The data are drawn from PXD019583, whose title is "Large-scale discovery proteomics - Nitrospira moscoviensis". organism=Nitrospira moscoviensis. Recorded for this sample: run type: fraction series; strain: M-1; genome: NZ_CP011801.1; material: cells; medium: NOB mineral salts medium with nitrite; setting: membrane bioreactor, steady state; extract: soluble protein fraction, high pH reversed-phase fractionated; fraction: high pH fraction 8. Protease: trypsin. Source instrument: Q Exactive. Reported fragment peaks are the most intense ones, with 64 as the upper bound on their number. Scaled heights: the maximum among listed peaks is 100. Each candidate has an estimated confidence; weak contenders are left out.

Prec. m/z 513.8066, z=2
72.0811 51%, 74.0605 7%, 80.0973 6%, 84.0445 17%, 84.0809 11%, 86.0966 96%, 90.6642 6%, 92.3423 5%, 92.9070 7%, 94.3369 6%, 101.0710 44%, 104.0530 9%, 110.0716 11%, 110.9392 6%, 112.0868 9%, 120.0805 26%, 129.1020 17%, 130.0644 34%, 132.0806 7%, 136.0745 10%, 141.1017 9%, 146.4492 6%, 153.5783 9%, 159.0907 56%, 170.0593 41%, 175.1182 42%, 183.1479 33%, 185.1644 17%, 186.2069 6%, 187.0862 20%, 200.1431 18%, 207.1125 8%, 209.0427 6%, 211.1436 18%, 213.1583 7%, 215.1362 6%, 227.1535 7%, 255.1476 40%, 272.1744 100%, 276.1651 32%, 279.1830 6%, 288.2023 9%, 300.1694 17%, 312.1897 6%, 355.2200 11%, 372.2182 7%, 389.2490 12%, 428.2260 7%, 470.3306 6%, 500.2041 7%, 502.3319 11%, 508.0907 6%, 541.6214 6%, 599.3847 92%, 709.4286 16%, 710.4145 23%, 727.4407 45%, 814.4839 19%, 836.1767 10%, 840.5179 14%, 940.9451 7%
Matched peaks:
y1: 175.1182
y2: 288.2023
y3: 389.2490
y4: 502.3319
y5: 599.3847
y6: 727.4407
b2: 300.1694
b3: 428.2260
y3-NH3: 372.2182
y6-H2O: 709.4286
y6-NH3: 710.4145
y6-H2O^2+: 355.2200
a2: 272.1744
int(PL-CO): 183.1479
int(PL): 211.1436
int(LT): 215.1362
int(PLT): 312.1897
T immonium: 74.0605
Q-NH3 immonium: 84.0445
L/I immonium: 86.0966
Q immonium: 101.0710
R-NH3 immonium: 112.0868
W immonium: 159.0907
Assignment: WIQPLTIR
Probability correct: 99%
PTMs: none
Formula: C49H79N13O11
Calculated monoisotopic mass: 1025.6022 Da
Error: -3.5 ppm
Matched intensity: 57%
Bonds covered: 6 of 7
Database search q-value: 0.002
Taxon: Nitrospira moscoviensis
Observed mass: 1025.599 Da
Cleavage: one end was not made by the enzyme
Order not shown by the fragments: W1-I2